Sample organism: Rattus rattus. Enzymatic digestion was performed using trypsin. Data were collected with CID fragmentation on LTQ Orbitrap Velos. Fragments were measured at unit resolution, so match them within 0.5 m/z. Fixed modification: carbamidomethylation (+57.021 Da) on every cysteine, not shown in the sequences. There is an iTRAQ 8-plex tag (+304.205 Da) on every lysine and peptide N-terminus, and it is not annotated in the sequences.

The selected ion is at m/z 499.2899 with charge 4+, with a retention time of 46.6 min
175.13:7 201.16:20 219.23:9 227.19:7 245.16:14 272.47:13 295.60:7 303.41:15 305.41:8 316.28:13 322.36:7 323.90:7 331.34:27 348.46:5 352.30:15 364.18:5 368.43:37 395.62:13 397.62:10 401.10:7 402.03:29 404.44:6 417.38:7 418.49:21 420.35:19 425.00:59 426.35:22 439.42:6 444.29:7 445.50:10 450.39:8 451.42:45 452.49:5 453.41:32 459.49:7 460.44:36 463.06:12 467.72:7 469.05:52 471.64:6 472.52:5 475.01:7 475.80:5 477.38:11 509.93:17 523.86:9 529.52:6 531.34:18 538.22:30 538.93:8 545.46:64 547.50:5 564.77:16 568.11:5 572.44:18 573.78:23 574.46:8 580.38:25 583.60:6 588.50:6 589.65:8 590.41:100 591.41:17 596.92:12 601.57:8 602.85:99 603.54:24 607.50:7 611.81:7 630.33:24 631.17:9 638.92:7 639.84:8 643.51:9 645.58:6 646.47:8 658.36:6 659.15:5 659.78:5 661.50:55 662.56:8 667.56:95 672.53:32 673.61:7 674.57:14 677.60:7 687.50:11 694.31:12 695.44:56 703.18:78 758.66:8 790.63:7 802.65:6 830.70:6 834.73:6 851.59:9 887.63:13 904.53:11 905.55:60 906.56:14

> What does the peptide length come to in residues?
Residue count: 13.

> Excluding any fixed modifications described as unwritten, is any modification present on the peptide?
None.

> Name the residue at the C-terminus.
Arginine, symbol R.

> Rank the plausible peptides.
#1 DGLAEDLGALKQR | 99%

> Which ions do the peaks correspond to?
175.13 → y(1)
303.41 → y(2)
368.43 → y(3) 2+
420.35 → b(1)
425.00 → y(4) 2+
453.41 → b(6) 2+
460.44 → y(5) 2+
469.05 → y(10) 3+
477.38 → b(2)
509.93 → b(7) 2+
545.46 → y(7) 2+
572.44 → b(3)-H2O
573.78 → b(9) 2+
590.41 → b(3)
591.41 → b(3) isotope
602.85 → y(8) 2+
630.33 → b(10) 2+
643.51 → b(4)-H2O
661.50 → b(4)
662.56 → b(4) isotope
667.56 → y(9) 2+
703.18 → y(10) 2+
790.63 → b(5)
905.55 → b(6)
906.56 → b(6) isotope